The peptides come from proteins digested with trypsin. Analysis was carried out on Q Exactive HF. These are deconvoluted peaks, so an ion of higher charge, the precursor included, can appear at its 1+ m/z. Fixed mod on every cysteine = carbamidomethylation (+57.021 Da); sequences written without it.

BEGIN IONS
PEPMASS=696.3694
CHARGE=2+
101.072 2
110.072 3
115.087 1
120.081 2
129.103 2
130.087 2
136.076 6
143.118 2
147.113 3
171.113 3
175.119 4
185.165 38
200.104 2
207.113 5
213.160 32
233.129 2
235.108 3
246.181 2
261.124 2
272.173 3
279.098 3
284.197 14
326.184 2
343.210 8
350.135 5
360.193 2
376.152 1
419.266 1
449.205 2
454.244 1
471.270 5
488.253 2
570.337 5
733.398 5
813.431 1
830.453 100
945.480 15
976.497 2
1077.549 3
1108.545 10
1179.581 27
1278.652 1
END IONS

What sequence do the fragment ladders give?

From precursor m/z 696.3694 and charge 2+, the neutral mass comes to 1390.724 Da.

From the C-terminus, the y series, with water plus one proton (19.018) as its origin:
y1 175.119: +156.101 = R
y3 343.210: +168.091 = a mass that would fit A + P
y4 471.270: +128.060 = Q
y5 570.337: +99.067 = V
y6 733.398: +163.061 = Y
y7 830.453: +97.055 = P
y8 945.480: +115.027 = D
y9 1108.545: +163.065 = Y
y10 1179.581: +71.036 = A
y11 1278.652: +99.071 = V
MH+ exceeds the last y ion by 113.08, corresponding to L/I

In the b series, reading runs from the N-terminus and begins at a proton (1.007):
b2 213.160: +212.153 = a mass that would fit L/I + V
b3 284.197: +71.037 = A

Reading, N- to C-terminus: LVAYDPYVQ<gap 168.091>R (unresolved stretches are given as masses). Any L could be I.

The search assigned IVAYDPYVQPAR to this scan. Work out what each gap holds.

168.091 = PA (calculated 168.090)
Its calculated mass is 1390.725 Da, and the precursor gives 1390.724.

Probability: 99%
Explained peaks: 830.453 (y7) | 185.165 (a2) | 213.160 (b2) | 1179.581 (y10) | 945.480 (y8) | 284.197 (b3) | 1108.545 (y9) | 343.210 (y3) | 136.076 (imm(Y)) | 207.113 (int. AY-CO) | 471.270 (y4) | 350.135 (int. AYD) | 733.398 (y6) | 570.337 (y5) | 175.119 (y1) | 235.108 (int. AY) | 171.113 (int. VA) | 279.098 (int. YD) | 488.253 (int. PYVQ) | 261.124 (int. PY) | 101.072 (imm(Q)) | 326.184 (y3-NH3) | 449.205 (int. VAYD) | 360.193 (int. PYV) | 143.118 (int. VA-CO) | 233.129 (int. PY-CO) | 813.431 (y7-NH3) | 454.244 (y4-NH3) | 1278.652 (y11) | 376.152 (int. YDP)